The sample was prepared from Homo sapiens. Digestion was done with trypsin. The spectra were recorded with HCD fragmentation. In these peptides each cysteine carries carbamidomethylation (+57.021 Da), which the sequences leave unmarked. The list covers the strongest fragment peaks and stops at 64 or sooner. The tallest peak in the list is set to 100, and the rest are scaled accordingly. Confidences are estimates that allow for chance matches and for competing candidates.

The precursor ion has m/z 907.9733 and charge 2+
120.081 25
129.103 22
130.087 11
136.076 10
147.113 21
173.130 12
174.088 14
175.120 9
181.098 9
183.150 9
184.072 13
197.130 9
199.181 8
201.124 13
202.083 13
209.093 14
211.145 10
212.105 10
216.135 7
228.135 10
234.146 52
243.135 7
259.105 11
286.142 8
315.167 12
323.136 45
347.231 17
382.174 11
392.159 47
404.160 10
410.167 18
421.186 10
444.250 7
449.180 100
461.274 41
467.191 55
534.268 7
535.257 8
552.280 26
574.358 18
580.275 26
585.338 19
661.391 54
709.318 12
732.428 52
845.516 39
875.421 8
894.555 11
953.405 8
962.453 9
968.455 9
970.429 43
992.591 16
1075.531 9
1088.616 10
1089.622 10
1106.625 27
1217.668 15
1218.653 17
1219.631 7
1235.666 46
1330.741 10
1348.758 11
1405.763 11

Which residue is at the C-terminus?
It is lysine (K).

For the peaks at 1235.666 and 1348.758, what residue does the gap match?
Observed difference: 113.092. Matching residue: leucine or isoleucine (L/I). Residue mass: 113.084.

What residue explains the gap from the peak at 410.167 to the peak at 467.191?
gap=57.024; residue=glycine (G); residue mass=57.021

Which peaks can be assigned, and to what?
  147.113 y_1
  234.146 y_2
  347.231 y_3
  461.274 y_4
  574.358 y_5
  661.391 y_6
  732.428 y_7
  845.516 y_8
  992.591 y_9
  1106.625 y_10
  1235.666 y_11
  1348.758 y_12
  1405.763 y_13
  209.093 b_2
  323.136 b_3
  410.167 b_4
  467.191 b_5
  580.275 b_6
  709.318 b_7
  970.429 b_9
  129.103 y_1-H2O
  130.087 y_1-NH3
  216.135 y_2-H2O
  444.250 y_4-NH3
  1088.616 y_10-H2O
  1217.668 y_11-H2O
  1330.741 y_12-H2O
  392.159 b_4-H2O
  449.180 b_5-H2O
  953.405 b_9-NH3
  181.098 a_2
  382.174 a_4
  552.280 a_6
  173.130 internal SL-CO
  174.088 internal NS-CO
  184.072 internal NS-H2O
  201.124 internal SL
  202.083 internal NS
  212.105 internal PN
  228.135 internal LN
  243.135 internal IE
  259.105 internal NSG
  315.167 internal SLN
  120.081 Imm-F
  1089.622 y_10-H2O isotope

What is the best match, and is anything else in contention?
[Gln->pyro-Glu]-QPNSGIENFLASLNISK
Probability: 0.99

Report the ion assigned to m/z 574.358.
The ion at m/z 574.358 is y_5, corresponding to the last 5 residues (LNISK), charge 1+.

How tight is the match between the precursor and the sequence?
The calculated value is m/z 907.9678, and the resulting error is +6.1 ppm.